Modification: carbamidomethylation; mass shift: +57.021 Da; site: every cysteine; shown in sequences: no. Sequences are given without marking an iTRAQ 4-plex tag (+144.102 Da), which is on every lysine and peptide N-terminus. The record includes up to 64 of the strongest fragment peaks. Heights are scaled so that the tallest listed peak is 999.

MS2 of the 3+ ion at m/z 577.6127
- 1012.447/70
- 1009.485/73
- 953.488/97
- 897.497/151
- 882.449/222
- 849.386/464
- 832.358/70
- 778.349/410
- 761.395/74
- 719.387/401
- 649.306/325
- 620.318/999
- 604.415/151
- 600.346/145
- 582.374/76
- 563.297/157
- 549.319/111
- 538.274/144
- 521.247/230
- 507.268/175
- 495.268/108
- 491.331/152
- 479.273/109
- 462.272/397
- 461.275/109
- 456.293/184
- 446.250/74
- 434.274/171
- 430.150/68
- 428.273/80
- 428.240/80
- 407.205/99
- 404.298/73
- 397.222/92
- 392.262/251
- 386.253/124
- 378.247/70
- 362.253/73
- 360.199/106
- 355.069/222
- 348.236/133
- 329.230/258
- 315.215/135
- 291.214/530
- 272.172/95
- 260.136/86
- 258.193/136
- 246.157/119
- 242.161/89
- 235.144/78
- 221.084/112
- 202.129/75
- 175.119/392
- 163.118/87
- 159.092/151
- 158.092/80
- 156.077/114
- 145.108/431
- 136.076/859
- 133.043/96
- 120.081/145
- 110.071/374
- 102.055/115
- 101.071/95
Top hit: DFNQEAYVGGTMVR
How sure: 0.99
Next best: none close
Modifications: only the fixed ones | Calculated monoisotopic mass: 1729.8216 Da | Error: -3.0 ppm | Matched intensity: 49% | Bond coverage: 10 of 13 | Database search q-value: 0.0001 | Source protein: Polypeptide N-acetylgalactosaminyltransferase 2 (Galnt2, Q6PB93) | Observed mass: 1729.816 Da | Residues the ladder does not order: G10-V13
What each peak is:
- y(1), 175.12
- y(5), 563.30
- y(6), 620.32
- y(7), 719.39
- y(7)++, 360.20
- y(8), 882.45
- y(9), 953.49
- b(1), 260.14
- b(2), 407.21
- b(3), 521.25
- b(4), 649.31
- b(5), 778.35
- b(6), 849.39
- b(7), 1012.45
- y(1)-NH3, 158.09
- b(6)-NH3, 832.36
- Imm-Q, 101.07
- Imm-E, 102.06
- Imm-F, 120.08
- Imm-Y, 136.08
- intact tag, 145.11

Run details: The sample under study is from Mus musculus. Recorded for this sample: material: sperm; itraq mix: Cmtm4 knockout and wild type. Protease for the digest: trypsin. The peptides were measured on Q Exactive.